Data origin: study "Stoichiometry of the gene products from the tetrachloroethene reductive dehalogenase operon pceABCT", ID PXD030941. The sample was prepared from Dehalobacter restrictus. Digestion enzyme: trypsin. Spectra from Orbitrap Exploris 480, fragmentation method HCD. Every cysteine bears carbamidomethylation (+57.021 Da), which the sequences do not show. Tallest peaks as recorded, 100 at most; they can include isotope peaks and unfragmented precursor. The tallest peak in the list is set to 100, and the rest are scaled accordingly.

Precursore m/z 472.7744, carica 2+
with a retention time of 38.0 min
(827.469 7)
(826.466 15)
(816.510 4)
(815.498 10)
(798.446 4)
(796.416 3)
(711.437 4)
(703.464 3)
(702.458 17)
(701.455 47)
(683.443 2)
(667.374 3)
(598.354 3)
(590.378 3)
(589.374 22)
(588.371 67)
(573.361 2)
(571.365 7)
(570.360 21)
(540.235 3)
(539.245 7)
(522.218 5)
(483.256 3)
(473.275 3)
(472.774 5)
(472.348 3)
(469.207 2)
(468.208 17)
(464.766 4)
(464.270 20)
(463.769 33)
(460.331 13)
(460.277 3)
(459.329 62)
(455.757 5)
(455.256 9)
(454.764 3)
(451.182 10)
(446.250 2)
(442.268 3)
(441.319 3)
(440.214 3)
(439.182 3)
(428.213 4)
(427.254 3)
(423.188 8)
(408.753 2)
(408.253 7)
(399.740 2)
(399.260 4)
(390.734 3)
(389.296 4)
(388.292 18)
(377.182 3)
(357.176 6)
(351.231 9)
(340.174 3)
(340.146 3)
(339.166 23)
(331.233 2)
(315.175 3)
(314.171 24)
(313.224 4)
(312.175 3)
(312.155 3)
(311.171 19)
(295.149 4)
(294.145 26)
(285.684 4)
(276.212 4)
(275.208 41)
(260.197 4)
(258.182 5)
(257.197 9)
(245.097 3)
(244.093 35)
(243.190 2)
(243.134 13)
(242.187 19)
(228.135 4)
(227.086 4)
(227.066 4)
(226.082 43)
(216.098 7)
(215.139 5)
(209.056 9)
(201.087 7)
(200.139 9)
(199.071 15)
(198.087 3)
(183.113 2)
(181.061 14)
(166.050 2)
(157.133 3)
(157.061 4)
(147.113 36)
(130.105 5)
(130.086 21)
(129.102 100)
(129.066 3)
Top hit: ENLEALKK [99%]
PTMs: none
Formula: C41H73N11O14
Matched intensity: 79%
Backbone bonds with an ion: 7 of 7
Protein: Formate--tetrahydrofolate ligase (fhs, A0A857DEV4)
Location: 350-357
Species: Dehalobacter restrictus
Neutral mass: 943.534 Da
Labelled peaks: 129.10 -> y1-H2O, 130.09 -> y1-NH3, 130.11 -> y1-H2O isotope, 147.11 -> y1, 200.14 -> internal NL-CO, 201.09 -> internal EA, 215.14 -> internal LE-CO, 216.10 -> a2, 226.08 -> b2-H2O, 227.07 -> b2-NH3, 227.09 -> b2-H2O isotope, 228.14 -> internal NL, 242.19 -> internal LK, 243.13 -> internal LE, 243.19 -> internal LK isotope, 244.09 -> b2, 245.10 -> b2 isotope, 257.20 -> y2-H2O, 258.18 -> y2-NH3, 275.21 -> y2, 276.21 -> y2 isotope, 285.68 -> y5-H2O++, 313.22 -> internal ALK, 314.17 -> internal LEA, 315.18 -> internal LEA isotope, 339.17 -> b3-H2O, 340.15 -> b3-NH3, 351.23 -> y6++, 357.18 -> b3, 388.29 -> y3, 389.30 -> y3 isotope, 399.74 -> y7-NH3++, 408.25 -> y7++, 408.75 -> y7++ isotope, 427.25 -> internal LEAL, 428.21 -> internal NLEA, 441.32 -> y4-H2O, 442.27 -> internal EALK, 459.33 -> y4, 460.33 -> y4 isotope, 463.77 -> prec-H2O++, 464.27 -> prec-H2O++ isotope, 468.21 -> b4-H2O, 469.21 -> b4-H2O isotope, 472.77 -> prec++, 473.28 -> prec++ isotope, 539.25 -> b5-H2O, 540.24 -> b5-NH3, 570.36 -> y5-H2O, 571.37 -> y5-H2O isotope, 588.37 -> y5, 589.37 -> y5 isotope, 590.38 -> y5 2nd isotope, 683.44 -> y6-H2O, 701.46 -> y6, 702.46 -> y6 isotope, 703.46 -> y6 2nd isotope, 815.50 -> y7